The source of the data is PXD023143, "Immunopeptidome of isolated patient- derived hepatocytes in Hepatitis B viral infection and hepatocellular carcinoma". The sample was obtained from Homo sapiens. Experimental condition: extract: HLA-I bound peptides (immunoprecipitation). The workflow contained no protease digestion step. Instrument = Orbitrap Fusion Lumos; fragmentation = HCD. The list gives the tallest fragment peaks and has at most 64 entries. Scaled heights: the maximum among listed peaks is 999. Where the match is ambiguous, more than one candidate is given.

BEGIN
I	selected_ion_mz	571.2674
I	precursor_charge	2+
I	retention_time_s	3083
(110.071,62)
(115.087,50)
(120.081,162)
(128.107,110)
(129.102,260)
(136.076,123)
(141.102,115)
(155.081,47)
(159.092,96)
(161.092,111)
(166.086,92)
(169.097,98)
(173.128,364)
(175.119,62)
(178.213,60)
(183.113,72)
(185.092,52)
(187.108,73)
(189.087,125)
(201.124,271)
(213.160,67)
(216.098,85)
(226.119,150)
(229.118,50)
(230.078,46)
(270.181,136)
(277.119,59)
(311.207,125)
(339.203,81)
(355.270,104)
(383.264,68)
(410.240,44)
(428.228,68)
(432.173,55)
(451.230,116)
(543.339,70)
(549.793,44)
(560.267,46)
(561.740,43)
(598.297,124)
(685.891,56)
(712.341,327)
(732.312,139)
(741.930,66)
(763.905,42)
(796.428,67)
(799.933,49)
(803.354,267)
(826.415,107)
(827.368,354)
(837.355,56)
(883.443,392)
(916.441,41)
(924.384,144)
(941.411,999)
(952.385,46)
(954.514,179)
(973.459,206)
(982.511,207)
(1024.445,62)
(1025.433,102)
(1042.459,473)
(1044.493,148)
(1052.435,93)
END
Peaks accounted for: 166.086: y1 | 451.230: y3 | 598.297: y4 | 712.341: y5 | 827.368: y6 | 941.411: y7 | 1042.459: y8 | 201.124: b2 | 277.119: y2-H2O | 924.384: y7-NH3 | 1024.445: y8-H2O | 1025.433: y8-NH3 | 183.113: b2-H2O | 173.128: a2 | 216.098: internal-TN | 230.078: internal-ND | 120.081: immonium F
Leading candidate: VTNDNFREF
ID confidence: 0.99
Lower-ranked matches: n/a
PTMs: none
Calculated mass: 1140.5200 Da
Precursor error: +0.2 ppm
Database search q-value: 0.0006
From protein: NEDD4-binding protein 1 (N4BP1, O75113)
Protein positions: 720-728